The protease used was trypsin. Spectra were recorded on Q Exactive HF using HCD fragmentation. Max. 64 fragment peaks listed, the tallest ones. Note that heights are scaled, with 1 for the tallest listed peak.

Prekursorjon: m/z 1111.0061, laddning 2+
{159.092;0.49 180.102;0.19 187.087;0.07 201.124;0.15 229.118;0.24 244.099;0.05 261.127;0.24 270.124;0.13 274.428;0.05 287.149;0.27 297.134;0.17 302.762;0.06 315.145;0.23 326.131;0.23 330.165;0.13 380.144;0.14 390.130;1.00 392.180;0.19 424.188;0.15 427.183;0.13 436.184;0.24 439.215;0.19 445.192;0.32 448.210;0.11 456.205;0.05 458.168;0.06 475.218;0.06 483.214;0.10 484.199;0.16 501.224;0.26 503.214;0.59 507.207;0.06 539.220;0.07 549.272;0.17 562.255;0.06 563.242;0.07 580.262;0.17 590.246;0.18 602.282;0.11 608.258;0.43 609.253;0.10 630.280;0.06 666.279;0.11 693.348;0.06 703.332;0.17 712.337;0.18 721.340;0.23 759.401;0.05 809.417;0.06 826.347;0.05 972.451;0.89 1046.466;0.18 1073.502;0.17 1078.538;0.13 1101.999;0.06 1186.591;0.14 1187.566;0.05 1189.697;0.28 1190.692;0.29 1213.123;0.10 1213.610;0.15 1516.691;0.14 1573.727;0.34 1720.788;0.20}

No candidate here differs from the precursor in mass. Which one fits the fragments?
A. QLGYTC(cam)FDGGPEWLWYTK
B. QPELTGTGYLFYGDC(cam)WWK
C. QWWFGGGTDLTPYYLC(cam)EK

It's C: QWWFGGGTDLTPYYLC(cam)EK. Looking at matched b and y ions, we get 0 for A, 0 for B and 11 for C.

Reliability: 0.99
Ion assignments:
436.184	y3
549.272	y4
712.337	y5
972.451	y7
1073.502	y8
1186.591	y9
1516.691	y13
1573.727	y14
1720.788	y15
315.145	b2
501.224	b3
721.340	y12-H2O(2+)
297.134	b2-H2O
483.214	b3-H2O
484.199	b3-NH3
630.280	b4-H2O
287.149	a2
1101.999	precursor-H2O(2+)
330.165	int(TDL)
424.188	int(PYY)
826.347	int(PYYLC(cam)E)
159.092	imm. W